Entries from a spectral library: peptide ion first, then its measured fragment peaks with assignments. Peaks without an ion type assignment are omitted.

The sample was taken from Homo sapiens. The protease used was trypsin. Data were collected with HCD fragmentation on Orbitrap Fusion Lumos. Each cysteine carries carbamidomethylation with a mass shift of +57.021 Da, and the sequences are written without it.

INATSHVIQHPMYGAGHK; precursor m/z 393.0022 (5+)
110.071 100 = immonium H
129.102 23 = y1-H2O
130.086 12 = y1-NH3
136.076 28 = immonium Y
147.112 21 = y1
195.088 10 = int. GH
201.105 12 = int. PM-CO
209.141 6 = int. HV-CO
225.098 11 = int. SH
229.101 7 = int. PM
237.134 7 = int. HV
266.125 10 = int. QH
284.173 6 = y2
323.146 6 = int. GAGH
326.146 7 = int. TSH
341.196 7 = y3
412.231 8 = y4
430.709 15 = y8++
469.252 18 = y5
521.258 14 = y14+++
632.315 22 = y6
763.355 9 = y7
860.408 23 = y8
Posterior probability: 0.99

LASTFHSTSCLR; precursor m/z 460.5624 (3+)
110.071 81 = immonium H
120.081 39 = immonium F
157.134 49 = a2
175.119 22 = y1
185.128 18 = b2
257.141 8 = int. FH-CO
285.135 16 = int. FH
421.701 23 = y7-H2O++
430.706 36 = y7++
535.267 11 = y4
598.281 8 = y10++
636.313 29 = y5
723.345 100 = y6
860.404 46 = y7
1007.468 14 = y8
Posterior probability: 0.99